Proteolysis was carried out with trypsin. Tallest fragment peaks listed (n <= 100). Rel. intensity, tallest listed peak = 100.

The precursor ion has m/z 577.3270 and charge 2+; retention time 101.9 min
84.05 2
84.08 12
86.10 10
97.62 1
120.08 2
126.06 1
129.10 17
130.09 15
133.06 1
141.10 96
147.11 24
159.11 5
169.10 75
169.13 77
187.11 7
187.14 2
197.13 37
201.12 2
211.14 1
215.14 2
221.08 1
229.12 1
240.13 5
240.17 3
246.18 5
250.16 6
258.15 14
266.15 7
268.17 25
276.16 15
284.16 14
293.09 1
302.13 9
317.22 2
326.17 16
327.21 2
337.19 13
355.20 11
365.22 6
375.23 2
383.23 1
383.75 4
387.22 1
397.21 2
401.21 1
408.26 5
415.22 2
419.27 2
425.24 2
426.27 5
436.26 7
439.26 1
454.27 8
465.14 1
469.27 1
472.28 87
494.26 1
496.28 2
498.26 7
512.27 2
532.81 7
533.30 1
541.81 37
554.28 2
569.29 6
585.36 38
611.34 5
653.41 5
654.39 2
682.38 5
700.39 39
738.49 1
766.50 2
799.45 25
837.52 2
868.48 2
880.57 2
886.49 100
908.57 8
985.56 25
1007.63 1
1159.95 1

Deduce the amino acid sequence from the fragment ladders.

The neutral mass calculated from the precursor m/z 577.3270 and charge 2+ is 1152.639 Da.

y series (read from the C-terminus; start 19.018, water plus a proton):
y1 147.11: +128.09 = K
y2 276.16: +129.05 = E
y4 472.28: +196.12 = possibly P + V
y5 585.36: +113.08 = L/I
y6 700.39: +115.03 = D
y7 799.45: +99.06 = V
y8 886.49: +87.04 = S
y9 985.56: +99.07 = V
From: last y ion; to: whole peptide (MH+); difference: 168.09 = possibly A + P

b-ion series, N-terminus onward, starting at 1.007 (a proton):
b2 169.10: +168.09 = possibly A + P
b3 268.17: +99.07 = V
b4 355.20: +87.03 = S
b5 454.27: +99.07 = V
b6 569.29: +115.02 = D
b7 682.38: +113.09 = L/I

Putting the steps together: [gap 168.09]VSVDL[gap 196.12]EK. This is not a full sequence. Leu and Ile weigh the same, so both are written L.

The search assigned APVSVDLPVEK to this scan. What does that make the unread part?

Gap 168.09 -> AP (168.090)
Gap 196.12 -> PV (196.121)
Its calculated mass is 1152.639 Da, and the precursor gives 1152.639.

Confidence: firm, 99%
Labelled peaks: y1 = 147.11, y2 = 276.16, y4 = 472.28, y5 = 585.36, y6 = 700.39, y7 = 799.45, y8 = 886.49, y9 = 985.56, y10++ = 541.81, b2 = 169.10, b3 = 268.17, b4 = 355.20, b5 = 454.27, b6 = 569.29, b7 = 682.38, y1-H2O = 129.10, y1-NH3 = 130.09, y2-H2O = 258.15, y8-H2O = 868.48, y10-H2O++ = 532.81, y10-NH3++ = 533.30, b3-H2O = 250.16, b4-H2O = 337.19, b5-H2O = 436.26, a2 = 141.10, a3 = 240.17, a4 = 327.21, a5 = 426.27, int(VS-CO) = 159.11, int(PV-CO) = 169.13, int(VS) = 187.11, int(PV) = 197.13, int(DL-CO) = 201.12, int(LP) = 211.14, int(DL) = 229.12, int(PVS-H2O) = 266.15, int(PVS) = 284.16, int(SVD) = 302.13, int(DLP) = 326.17, int(PVSV) = 383.23, int(SVDL) = 415.22, int(VDLP) = 425.24, int(LPVE) = 439.26, int(PVSVD) = 498.26, int(PVSVDL) = 611.34, imm E-H2O = 84.05, imm K-NH3 = 84.08, imm L/I = 86.10
Likely co-fragmented peptide: LRGVLNIAAVK [z=2] - y2 = 246.18, y3 = 317.22, b6 = 653.41, b9 = 908.57, b10 = 1007.63